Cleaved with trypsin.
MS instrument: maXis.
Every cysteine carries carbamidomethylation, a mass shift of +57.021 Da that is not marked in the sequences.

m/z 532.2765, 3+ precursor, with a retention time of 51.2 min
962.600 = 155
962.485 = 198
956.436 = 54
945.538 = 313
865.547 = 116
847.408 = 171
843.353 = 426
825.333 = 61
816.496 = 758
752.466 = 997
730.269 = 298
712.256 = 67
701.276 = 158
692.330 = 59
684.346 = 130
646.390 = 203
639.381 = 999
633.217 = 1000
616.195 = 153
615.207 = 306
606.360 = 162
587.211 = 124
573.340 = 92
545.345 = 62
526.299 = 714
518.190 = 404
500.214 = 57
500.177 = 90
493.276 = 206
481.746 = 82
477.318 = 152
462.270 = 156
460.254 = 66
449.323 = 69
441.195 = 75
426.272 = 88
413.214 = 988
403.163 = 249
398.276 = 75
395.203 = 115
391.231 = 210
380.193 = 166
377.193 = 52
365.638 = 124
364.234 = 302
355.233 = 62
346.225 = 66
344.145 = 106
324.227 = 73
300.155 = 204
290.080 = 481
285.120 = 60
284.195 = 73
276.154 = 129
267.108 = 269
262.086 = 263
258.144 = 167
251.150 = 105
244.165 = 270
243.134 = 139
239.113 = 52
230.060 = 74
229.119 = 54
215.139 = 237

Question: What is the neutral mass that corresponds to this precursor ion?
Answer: In daltons, 1593.808, from (m/z − 1.00728) × 3.

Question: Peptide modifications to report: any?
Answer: No, none.

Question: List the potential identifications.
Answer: CELDDPLILIHEK (0.99)

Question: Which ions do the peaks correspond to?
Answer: internal EL-CO at 215.139, internal LD at 229.119, internal HE-CO at 239.113, internal EL at 243.134, internal IH at 251.150, y(2)-H2O at 258.144, a(2) at 262.086, internal HE at 267.108, y(2) at 276.154, b(2) at 290.080, internal PLI at 324.227, internal LDD at 344.145, internal LIH at 364.234, internal IHE at 380.193, y(3)-H2O at 395.203, b(3) at 403.163, y(3) at 413.214, internal LDDP at 441.195, internal ILIH at 477.318, internal LIHE at 493.276, b(4)-H2O at 500.177, b(4) at 518.190, y(4) at 526.299, b(5)-H2O at 615.207, b(5) at 633.217, y(5) at 639.381, b(6)-H2O at 712.256, b(6) at 730.269, y(6) at 752.466, b(7) at 843.353, y(7) at 865.547, b(8) at 956.436, y(8) at 962.600